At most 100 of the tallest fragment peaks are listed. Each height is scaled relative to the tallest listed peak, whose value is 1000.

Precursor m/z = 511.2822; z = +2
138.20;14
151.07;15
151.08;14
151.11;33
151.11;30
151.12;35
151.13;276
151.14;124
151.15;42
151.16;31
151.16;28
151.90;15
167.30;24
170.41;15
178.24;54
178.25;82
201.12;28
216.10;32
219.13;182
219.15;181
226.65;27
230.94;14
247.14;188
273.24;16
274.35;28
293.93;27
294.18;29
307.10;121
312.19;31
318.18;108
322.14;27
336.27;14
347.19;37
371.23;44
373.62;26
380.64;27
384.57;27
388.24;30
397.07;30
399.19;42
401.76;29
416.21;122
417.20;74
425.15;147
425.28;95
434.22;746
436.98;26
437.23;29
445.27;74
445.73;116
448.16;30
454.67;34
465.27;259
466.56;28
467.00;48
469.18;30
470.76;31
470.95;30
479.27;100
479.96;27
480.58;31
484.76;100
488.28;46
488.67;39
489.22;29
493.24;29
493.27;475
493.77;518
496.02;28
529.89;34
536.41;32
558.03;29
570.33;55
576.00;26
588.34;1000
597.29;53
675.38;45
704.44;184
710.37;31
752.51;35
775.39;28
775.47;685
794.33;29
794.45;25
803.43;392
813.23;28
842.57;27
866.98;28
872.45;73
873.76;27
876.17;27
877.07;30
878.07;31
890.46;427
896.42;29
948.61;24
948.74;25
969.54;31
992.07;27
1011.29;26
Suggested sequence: LPTLYSQSL (0.98)
Chemical formula: C47H76N10O15 | Error: +0.7 ppm | Matched intensity: 38% | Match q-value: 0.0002 | Taxon: Homo sapiens | Observed mass: 1020.550 Da | Order not fixed by the main ion series: L1-T3
Labelled peaks: 201.12 y2-H2O, 219.13 y2, 294.18 b3-H2O, 312.19 b3, 347.19 y3, 416.21 y4-H2O, 417.20 y4-NH3, 425.28 b4, 434.22 y4, 570.33 b5-H2O, 588.34 b5, 597.29 y5, 675.38 b6, 710.37 y6, 803.43 b7, 872.45 b8-H2O, 890.46 b8

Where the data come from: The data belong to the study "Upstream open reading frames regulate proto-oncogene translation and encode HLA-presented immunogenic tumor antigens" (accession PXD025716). Species: Homo sapiens. The sample: material: CD34-enriched hematopoietic progenitor cells from mobilized blood; clinical group: benign (no hematological malignancy); extract: HLA class I peptides (W6/32 immunoaffinity); method: nano-LC-MS/MS, Orbitrap Fusion Lumos, CID, positive. The analysis was done without digesting the sample with a protease. Dissociation method: CID.